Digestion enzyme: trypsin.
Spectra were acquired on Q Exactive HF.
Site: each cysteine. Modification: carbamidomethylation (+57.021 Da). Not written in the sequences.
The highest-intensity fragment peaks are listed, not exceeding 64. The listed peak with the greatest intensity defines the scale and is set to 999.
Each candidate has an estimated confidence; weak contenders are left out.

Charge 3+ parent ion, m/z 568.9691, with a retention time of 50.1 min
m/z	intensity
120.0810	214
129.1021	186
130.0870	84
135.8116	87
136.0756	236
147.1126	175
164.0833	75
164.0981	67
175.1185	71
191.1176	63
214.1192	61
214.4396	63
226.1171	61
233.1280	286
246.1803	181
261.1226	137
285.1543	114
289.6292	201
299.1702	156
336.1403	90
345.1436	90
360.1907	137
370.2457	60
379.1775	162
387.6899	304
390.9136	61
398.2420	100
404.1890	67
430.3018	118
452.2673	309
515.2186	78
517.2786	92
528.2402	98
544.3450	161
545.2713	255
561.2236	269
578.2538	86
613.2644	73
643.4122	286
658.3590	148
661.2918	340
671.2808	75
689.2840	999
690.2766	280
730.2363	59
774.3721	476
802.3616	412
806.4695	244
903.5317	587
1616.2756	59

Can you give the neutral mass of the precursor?
With 1.00728 as the proton mass, (m/z − 1.00728) × 3 = 1703.885 Da.

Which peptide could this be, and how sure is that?
SSDRDQLPYVNAIVK
Chance of being right: 0.99

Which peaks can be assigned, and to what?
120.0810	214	n/a
129.1021	186	y1-H2O
130.0870	84	y1-NH3
135.8116	87	n/a
136.0756	236	imm Y
147.1126	175	y1
164.0833	75	n/a
164.0981	67	n/a
175.1185	71	n/a
191.1176	63	n/a
214.1192	61	int. VN
214.4396	63	n/a
226.1171	61	n/a
233.1280	286	int. PY-CO
246.1803	181	y2
261.1226	137	int. PY
285.1543	114	int. VNA
289.6292	201	n/a
299.1702	156	int. NAI
336.1403	90	b6-H2O^2
345.1436	90	b6^2
360.1907	137	int. PYV
370.2457	60	n/a
379.1775	162	n/a
387.6899	304	n/a
390.9136	61	n/a
398.2420	100	int. VNAI
404.1890	67	n/a
430.3018	118	y4
452.2673	309	y8^2
515.2186	78	int. DRDQ
517.2786	92	n/a
528.2402	98	n/a
544.3450	161	y5
545.2713	255	int. PYVNA
561.2236	269	b5
578.2538	86	n/a
613.2644	73	n/a
643.4122	286	y6
658.3590	148	int. PYVNAI
661.2918	340	a6
671.2808	75	n/a
689.2840	999	b6
690.2766	280	n/a
730.2363	59	n/a
774.3721	476	a7
802.3616	412	b7
806.4695	244	y7
903.5317	587	y8
1616.2756	59	n/a

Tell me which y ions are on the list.
y1, y2, y4, y5, y6, y7 and y8.

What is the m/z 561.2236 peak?
The identity of the m/z 561.2236 peak is b5: the first 5 residues (SSDRD), charge 1+.